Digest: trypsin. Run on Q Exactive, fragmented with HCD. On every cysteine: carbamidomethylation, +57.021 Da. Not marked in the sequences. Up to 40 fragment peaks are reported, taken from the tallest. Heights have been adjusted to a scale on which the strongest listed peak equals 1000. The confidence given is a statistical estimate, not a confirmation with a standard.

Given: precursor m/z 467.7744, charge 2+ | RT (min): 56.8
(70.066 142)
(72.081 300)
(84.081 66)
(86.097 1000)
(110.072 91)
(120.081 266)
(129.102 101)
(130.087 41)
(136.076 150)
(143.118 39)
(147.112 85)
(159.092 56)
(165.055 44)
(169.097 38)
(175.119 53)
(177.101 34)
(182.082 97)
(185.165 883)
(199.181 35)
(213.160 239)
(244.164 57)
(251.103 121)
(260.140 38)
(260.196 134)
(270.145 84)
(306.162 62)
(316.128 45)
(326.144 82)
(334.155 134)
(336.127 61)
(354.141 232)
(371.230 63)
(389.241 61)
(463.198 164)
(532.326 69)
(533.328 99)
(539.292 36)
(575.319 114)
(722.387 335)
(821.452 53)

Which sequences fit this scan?
  LVFWEIK [99%]

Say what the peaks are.
72.081 is imm V; 84.081 is imm K-NH3; 86.097 is imm L/I; 120.081 is imm F; 129.102 is y1-H2O; 130.087 is y1-NH3; 147.112 is y1; 159.092 is imm W; 185.165 is a2; 213.160 is b2; 260.196 is y2; 306.162 is FW-CO internal; 316.128 is WE internal; 334.155 is FW internal; 371.230 is y3-H2O; 389.241 is y3; 463.198 is FWE internal; 575.319 is y4; 722.387 is y5; 821.452 is y6

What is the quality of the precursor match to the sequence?
The deviation from the calculated m/z of 467.7735 is +2.0 ppm.

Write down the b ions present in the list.
b2.

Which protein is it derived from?
Uncharacterized protein (PSYICH_LOCUS7289, A0A9P0CZD6), residues 201 to 207.